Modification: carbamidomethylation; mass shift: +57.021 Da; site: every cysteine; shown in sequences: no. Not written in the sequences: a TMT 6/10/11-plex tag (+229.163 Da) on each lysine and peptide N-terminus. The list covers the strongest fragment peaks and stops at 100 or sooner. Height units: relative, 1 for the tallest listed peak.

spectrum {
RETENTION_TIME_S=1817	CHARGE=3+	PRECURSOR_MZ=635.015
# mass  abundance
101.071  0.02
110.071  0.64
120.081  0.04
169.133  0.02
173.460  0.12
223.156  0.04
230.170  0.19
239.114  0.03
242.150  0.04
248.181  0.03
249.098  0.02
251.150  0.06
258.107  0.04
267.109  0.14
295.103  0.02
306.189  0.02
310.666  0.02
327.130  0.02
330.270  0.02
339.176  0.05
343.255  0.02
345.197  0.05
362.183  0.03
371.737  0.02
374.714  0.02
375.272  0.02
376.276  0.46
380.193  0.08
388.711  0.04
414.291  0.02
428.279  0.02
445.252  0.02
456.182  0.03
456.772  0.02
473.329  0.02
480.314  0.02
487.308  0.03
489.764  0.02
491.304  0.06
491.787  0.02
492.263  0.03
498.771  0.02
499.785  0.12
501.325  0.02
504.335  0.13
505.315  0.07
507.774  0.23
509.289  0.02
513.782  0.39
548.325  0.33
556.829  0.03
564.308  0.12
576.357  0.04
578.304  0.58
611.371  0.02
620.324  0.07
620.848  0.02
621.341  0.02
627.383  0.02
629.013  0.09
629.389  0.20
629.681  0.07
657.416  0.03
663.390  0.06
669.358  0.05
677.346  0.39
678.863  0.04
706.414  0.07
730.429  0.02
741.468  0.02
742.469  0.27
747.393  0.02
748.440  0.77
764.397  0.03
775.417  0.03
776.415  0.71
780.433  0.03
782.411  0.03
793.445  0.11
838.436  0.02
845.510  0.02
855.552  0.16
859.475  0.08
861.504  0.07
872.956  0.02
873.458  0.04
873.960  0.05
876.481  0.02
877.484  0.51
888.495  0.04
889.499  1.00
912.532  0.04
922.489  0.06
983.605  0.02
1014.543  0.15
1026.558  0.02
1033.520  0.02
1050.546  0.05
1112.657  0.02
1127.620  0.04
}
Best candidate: DFQGVLHELSGDK (99%)
Molecular formula: C79[13C]8H137N19[15N]2O26; Protein's organism: Homo sapiens; Measured neutral mass: 1902.023 Da
Fragment annotation: 376.28 -> y1, 491.30 -> y2, 548.33 -> y3, 748.44 -> y5, 877.48 -> y6, 1014.54 -> y7, 507.77 -> y7(2+), 1127.62 -> y8, 345.20 -> b1, 492.26 -> b2, 620.32 -> b3, 677.35 -> b4, 776.42 -> b5, 889.50 -> b6, 1026.56 -> b7, 513.78 -> b7(2+), 578.30 -> b8(2+), 730.43 -> y5-18, 859.48 -> y6-18, 498.77 -> y7-18(2+), 669.36 -> b10-18(2+), 861.50 -> a6, 629.01 -> precursor-18(3+), 223.16 -> int. LH-28, 239.11 -> int. HE-28, 249.10 -> int. HE-18, 251.15 -> int. LH, 267.11 -> int. HE, 362.18 -> int. LHE-18, 380.19 -> int. LHE, 101.07 -> Q immonium, 110.07 -> H immonium, 120.08 -> F immonium, 230.17 -> whole tag

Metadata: organism=Homo sapiens. Sample conditions: material: sperm from semen; clinical group: normal. Protease: trypsin. MS2 spectra: HCD, acquired on Orbitrap Fusion.